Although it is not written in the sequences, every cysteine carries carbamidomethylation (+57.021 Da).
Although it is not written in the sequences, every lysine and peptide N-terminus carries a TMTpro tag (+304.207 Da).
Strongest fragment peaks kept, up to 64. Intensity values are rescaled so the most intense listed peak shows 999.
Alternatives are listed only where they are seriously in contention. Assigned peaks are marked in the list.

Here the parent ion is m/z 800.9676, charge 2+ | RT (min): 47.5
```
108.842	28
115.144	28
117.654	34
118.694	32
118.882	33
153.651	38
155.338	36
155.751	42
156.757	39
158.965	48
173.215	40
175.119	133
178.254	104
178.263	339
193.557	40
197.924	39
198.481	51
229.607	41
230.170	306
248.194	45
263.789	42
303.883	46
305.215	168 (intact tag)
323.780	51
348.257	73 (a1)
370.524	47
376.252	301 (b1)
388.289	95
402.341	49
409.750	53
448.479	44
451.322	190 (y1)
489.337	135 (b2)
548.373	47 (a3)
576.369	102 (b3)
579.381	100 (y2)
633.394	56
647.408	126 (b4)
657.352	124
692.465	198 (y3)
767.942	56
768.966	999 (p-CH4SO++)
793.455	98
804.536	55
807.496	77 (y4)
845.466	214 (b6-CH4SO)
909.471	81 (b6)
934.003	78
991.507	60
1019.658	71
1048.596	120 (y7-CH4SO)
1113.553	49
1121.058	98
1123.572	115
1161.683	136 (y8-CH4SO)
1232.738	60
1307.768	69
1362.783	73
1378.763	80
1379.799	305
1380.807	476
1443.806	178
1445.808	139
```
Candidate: ALSAM(+15.99)DLQK - 99%
PTMs: oxidation on M5; Molecular formula: C57[13C]14H123N13[15N]4O21S; Calculated monoisotopic mass: 1599.9151 Da; Share of listed intensity explained: 42%; Backbone bonds with an ion: 8 of 8; Protein's organism: Mus musculus; Neutral mass: 1599.921 Da; Stretches of unproven order: none

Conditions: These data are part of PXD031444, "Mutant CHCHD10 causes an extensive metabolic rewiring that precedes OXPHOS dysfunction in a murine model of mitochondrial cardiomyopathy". Source organism: Mus musculus. Sample details: material: heart. The digestion used trypsin. Peptides were fragmented with HCD and the spectra were recorded on Orbitrap Fusion Lumos.